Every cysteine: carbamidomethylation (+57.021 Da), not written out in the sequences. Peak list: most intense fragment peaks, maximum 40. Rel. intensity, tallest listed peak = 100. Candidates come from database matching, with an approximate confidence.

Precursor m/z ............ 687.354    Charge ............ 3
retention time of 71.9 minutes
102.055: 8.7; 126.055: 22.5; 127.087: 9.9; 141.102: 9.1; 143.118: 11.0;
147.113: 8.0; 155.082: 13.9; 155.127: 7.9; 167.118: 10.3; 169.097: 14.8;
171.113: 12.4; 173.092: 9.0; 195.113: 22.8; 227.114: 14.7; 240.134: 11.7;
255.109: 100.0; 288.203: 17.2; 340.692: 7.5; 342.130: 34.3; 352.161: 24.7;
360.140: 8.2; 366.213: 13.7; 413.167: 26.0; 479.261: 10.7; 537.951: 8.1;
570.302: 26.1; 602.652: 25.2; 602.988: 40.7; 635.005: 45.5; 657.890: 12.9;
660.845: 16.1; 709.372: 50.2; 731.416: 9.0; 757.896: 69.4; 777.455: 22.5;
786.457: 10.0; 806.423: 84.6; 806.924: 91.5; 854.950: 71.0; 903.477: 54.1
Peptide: (+43.01)-GGPPPPPPPPHNSGPPPPPAR
Assignment confidence: probable
PTMs: carbamylation on the N-terminus
Chemical formula: C94H138N28O25
Backbone bonds with an ion: 8 of 20
Species: Homo sapiens
Precursor neutral mass: 2059.040 Da
Stretches of unproven order: G1-G2, P9-G14, P15-R21
Interpreted peaks: int. GP-CO = 127.09, int. PA-CO = 141.10, int. GP = 155.08, int. PP-CO = 167.12, int. PA = 169.10, int. PP = 195.11, a3 = 227.11, b3 = 255.11, b4 = 352.16, y7^2 = 366.21, y18^3 = 602.65, y18^3 isotope = 602.99, y19^3 = 635.01, y13^2 = 660.85, y14^2 = 709.37, y7 = 731.42, y15^2 = 757.90, y16^2 = 806.42, y16^2 isotope = 806.92, y17^2 = 854.95, y18^2 = 903.48

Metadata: The sample is from Homo sapiens. Protease for the digest: trypsin. Fragmentation used: HCD.